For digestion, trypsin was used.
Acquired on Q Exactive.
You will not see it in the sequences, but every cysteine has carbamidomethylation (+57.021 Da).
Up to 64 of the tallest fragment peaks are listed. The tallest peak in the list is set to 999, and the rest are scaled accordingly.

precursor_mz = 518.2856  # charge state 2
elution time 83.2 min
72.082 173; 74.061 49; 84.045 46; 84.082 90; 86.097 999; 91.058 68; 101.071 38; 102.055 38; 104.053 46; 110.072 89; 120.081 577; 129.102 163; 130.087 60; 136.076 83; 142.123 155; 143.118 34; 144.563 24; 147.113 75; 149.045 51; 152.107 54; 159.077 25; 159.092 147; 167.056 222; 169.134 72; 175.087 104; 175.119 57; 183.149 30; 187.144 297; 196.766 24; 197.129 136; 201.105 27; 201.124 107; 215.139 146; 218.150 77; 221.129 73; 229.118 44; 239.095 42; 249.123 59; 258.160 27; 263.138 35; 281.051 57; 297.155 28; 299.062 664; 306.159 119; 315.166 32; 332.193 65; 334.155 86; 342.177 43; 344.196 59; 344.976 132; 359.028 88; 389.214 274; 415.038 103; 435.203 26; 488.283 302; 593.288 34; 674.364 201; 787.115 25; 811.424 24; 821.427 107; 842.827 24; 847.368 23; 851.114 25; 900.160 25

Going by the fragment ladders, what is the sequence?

From precursor m/z 518.2856 and charge 2+, the neutral mass comes to 1034.557 Da.

y fragments, read from the C-terminus, starting with one water and one proton (19.018):
y1 147.113: +128.095 = K
y2 218.150: +71.037 = A
y3 332.193: +114.043 = N
y4 389.214: +57.021 = G
y5 488.283: +99.069 = V
y6 674.364: +186.081 = W
y7 821.427: +147.063 = F
Gap from the last y ion to MH+: 214.14 = a gap (could be L/I + T, in either order)

Combined: [214.14 Da]FWVGNAK. These steps give only the mass of each gap.

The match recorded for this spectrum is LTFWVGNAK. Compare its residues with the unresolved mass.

The gap of 214.14 is LT, calculated 214.132.
Calculated mass 1034.555 Da; observed 1034.557 Da.

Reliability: 99%
Matched peaks: 86.10 imm. L/I, 120.08 imm. F, 488.28 y5, 187.14 a2, 389.21 y4, 674.36 y6, 72.08 imm. V, 129.10 y1-H2O, 159.09 imm. W, 215.14 b2, 197.13 b2-H2O, 306.16 int. FW-CO, 821.43 y7, 201.12 y2-NH3, 84.08 imm. K-NH3, 334.16 int. FW, 218.15 y2, 147.11 y1, 221.13 int. TF-CO, 332.19 y3, 130.09 y1-NH3, 249.12 int. TF, 344.20 b3-H2O, 74.06 imm. T, 342.18 int. VGNA, 315.17 y3-NH3, 435.20 int. TFW